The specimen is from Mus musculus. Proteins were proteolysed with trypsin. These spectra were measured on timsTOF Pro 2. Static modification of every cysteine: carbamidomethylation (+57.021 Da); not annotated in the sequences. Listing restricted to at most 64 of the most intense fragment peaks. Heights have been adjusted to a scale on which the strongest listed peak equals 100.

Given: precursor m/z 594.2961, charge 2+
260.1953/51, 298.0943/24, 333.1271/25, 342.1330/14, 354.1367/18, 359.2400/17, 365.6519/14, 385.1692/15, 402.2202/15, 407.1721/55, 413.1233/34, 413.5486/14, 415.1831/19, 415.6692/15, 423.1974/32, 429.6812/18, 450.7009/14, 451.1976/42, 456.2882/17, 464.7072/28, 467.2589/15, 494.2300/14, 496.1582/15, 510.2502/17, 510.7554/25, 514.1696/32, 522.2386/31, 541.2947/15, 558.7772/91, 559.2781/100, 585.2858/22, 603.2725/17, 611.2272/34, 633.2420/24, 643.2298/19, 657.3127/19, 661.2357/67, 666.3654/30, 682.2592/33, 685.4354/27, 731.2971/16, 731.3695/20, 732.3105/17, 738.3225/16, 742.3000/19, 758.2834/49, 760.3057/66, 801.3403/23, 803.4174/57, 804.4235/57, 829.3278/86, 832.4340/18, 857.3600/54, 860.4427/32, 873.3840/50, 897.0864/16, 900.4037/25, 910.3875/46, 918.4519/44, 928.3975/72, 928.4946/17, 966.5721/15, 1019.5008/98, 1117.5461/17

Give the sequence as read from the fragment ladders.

The neutral mass of the precursor (m/z 594.2961, 2+) is 1186.578 Da.

y ladder, starting at 19.018 for water plus a proton, read from the C-terminus:
y2 260.1953: +241.1775 = a gap (could be K + L/I, in either order)
y 666.3654: +406.1701 = an unread stretch
y 803.4174: +137.0520 = H
y 918.4519: +115.0345 = D
y 1019.5008: +101.0489 = T
Going from the last y ion to the whole peptide (MH+): 168.08 = a gap (could be A + P, in either order)

b ladder, read from the N-terminal end, beginning with a proton (1.007):
b 385.1692: +384.1619 = an unread stretch
b 522.2386: +137.0694 = H
b 682.2592: +160.0206 = C(+57.02)
b 829.3278: +147.0686 = F
b 928.3975: +99.0697 = V
What is left from the last b ion to MH+ less water: 241.18 = a gap (could be K + L/I, in either order)

Result: (168.08 Da)TDHCFV(241.1775 Da), incomplete where a mass is shown.

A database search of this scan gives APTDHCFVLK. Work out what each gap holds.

Gap 168.08 -> AP (168.090)
Gap 241.1775 -> LK (241.179)
Whole peptide: calculated 1186.580 Da, measured 1186.578.

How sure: 99%
Peak labels: y2 +LK (260.1953), y5 +CFV (666.3654), y6 +H (803.4174), y6(2+) (402.2202), y7 +D (918.4519), y8 +T (1019.5008), y8(2+) (510.2502), y9(2+) +P (558.7772), b4 (385.1692), b5 +H (522.2386), b6 +C (682.2592), b7 +F (829.3278), b8 +V (928.3975), b8(2+) (464.7072), b8-H2O (910.3875), a8 (900.4037), parent-H2O(2+) (585.2858), internal CFV (407.1721), internal DHC (413.1233), internal TDHC (514.1696), internal PTDHC (611.2272), y9(2+) 13C (559.2781), y6 13C (804.4235)